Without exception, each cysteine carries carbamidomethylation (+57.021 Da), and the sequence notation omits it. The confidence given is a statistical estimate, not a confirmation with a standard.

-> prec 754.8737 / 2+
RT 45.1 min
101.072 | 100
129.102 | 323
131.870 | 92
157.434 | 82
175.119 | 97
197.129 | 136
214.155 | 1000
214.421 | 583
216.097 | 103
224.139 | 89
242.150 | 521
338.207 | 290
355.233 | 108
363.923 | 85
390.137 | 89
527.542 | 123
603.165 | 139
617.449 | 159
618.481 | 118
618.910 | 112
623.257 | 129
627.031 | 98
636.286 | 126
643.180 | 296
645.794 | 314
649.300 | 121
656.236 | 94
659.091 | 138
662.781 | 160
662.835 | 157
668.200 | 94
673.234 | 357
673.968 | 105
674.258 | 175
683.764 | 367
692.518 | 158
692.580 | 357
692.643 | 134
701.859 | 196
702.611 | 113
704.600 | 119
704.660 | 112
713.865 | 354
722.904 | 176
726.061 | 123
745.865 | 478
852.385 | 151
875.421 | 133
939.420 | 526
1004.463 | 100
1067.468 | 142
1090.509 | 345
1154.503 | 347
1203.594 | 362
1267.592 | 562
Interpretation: QILSQSTDSLNM[Oxidation]R (99%)
Theoretical neutral mass: 1507.7301 Da
Error: +1.8 ppm
Bond coverage: 6 of 12
Species: Mus musculus
Measured neutral mass: 1507.733 Da
Fragment ions: 101.072 = a1 | 175.119 = y1 | 214.155 = a2 | 224.139 = b2-18 | 242.150 = b2 | 338.207 = b3-17 | 355.233 = b3 | 745.865 = precursor-18(2+) | 852.385 = y7 | 875.421 = y8-64 | 939.420 = y8 | 1067.468 = y9 | 1090.509 = y10-64 | 1154.503 = y10 | 1203.594 = y11-64 | 1267.592 = y11

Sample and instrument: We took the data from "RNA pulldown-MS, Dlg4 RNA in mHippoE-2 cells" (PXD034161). Organism of origin: Mus musculus. The study seeks RNA-binding proteins that prefer m6A-modified RNA, using a biotinylated RNA bait from a known m6A site in the Dlg4 (PSD-95) mRNA 3'-UTR. Lysates of a mouse hippocampal cell line were pulled down with m6A-RNA, unmodified A-RNA or no RNA, and the eluates were compared by proteomics. Sample conditions: strain: mHippoE-2; material: hippocampal cell line lysate; extract: RNA pulldown, streptavidin-agarose, biotin elution. enzyme=trypsin. The mass spectrometer was Q Exactive HF.